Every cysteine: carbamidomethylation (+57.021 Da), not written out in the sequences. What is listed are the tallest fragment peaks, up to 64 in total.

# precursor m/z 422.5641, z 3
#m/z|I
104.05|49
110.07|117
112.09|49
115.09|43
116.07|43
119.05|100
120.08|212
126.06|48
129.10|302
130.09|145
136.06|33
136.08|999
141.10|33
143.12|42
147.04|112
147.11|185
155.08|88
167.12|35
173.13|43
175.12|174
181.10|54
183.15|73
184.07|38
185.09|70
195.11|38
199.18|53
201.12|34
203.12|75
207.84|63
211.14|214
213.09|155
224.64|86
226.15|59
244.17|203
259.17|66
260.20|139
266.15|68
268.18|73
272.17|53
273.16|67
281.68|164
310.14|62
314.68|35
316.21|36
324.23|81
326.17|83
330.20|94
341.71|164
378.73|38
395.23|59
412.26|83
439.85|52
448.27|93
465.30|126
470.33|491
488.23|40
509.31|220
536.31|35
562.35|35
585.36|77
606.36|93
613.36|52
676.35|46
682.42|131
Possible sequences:
  KRPT[Phospho]PPPPAPK - 0.99
PTMs: phosphorylation on T4
Molecular formula: C55H93N16O16P
Error: +0.9 ppm
Intensity explained: 29%
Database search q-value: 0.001
Protein's organism: Neurospora crassa
Termini: one end was not made by the enzyme
Order not fixed by the main ion series: K1-P5, P8-A9
Fragment annotation: 112.09 [imm(R-NH3)], 129.10 [y1-H2O], 130.09 [y1-NH3], 147.11 [y1], 226.15 [y2-H2O], 244.17 [y2], 266.15 [PPA internal], 268.18 [b2-NH3], 281.68 [b5-H3PO4++], 330.20 [b6-H3PO4++], 378.73 [b7-H3PO4++], 395.23 [y4-NH3], 412.26 [y4], 465.30 [b4-H3PO4], 509.31 [y5], 562.35 [b5-H3PO4], 606.36 [y6]

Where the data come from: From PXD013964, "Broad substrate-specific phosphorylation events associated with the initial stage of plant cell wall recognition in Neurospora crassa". Organism: Neurospora crassa. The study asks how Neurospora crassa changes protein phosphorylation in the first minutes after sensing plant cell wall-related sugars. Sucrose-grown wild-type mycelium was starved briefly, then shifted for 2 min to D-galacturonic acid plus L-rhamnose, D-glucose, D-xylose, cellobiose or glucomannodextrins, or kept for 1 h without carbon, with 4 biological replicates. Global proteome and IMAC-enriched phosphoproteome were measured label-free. The enzyme used for digestion was trypsin. Mass spectrometer: Q Exactive.